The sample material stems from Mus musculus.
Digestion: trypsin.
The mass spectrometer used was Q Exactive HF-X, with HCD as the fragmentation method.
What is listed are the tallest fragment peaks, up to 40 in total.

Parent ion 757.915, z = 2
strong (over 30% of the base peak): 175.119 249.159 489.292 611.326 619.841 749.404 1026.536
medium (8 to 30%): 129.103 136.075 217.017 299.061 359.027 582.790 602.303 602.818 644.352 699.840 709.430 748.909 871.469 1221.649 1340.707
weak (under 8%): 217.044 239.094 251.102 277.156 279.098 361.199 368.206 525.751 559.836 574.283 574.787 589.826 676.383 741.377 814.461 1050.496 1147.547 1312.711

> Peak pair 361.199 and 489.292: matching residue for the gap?
Peak-to-peak difference 128.093; matches lysine (K), residue mass 128.095.

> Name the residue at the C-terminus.
Arginine (R).

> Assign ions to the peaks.
175.119 (y1 +R), 361.199 (y2 +W), 489.292 (y3 +K), 814.461 (y6 +PLD), 619.841 (y10++), 676.383 (y11++ +I), 277.156 (b2 +YI), 644.352 (b5 +PNR), 1026.536 (b9), 1340.707 (b11 +KW), 1221.649 (y10-NH3), 611.326 (y10-NH3++), 249.159 (a2), 1312.711 (a11), 748.909 (prec-H2O++), 749.404 (prec-NH3++), 368.206 (int(PNR)), 136.075 (Imm-Y)

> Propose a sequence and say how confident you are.
YIPNRGPLDKWR (confidence 99%)

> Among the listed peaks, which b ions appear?
b2, b5, b9 and b11.

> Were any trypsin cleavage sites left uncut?
2; cleavage was missed after R5 and K10.